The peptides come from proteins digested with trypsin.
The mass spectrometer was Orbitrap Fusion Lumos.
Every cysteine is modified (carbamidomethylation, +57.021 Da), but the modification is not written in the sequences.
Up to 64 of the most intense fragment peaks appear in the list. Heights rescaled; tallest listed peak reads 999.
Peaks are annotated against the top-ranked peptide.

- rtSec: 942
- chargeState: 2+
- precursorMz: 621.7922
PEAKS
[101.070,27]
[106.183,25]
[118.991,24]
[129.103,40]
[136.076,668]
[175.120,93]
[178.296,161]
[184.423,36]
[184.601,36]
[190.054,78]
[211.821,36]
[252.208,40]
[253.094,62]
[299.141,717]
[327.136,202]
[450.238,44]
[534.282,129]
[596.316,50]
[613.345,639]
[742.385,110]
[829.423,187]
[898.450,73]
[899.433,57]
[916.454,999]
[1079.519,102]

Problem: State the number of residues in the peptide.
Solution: 10 amino acid residues.

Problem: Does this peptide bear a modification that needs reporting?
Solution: No, none.

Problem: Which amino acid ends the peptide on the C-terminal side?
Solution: R, that is, arginine.

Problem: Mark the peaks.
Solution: 175.120 y(1) | 613.345 y(5) | 742.385 y(6) | 829.423 y(7) | 916.454 y(8) | 1079.519 y(9) | 327.136 b(2) | 596.316 y(5)-NH3 | 898.450 y(8)-H2O | 899.433 y(8)-NH3 | 299.141 a(2) | 136.076 immonium Y

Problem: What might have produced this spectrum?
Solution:
1. YYSSEPNNLR | 99%

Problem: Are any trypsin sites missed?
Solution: No.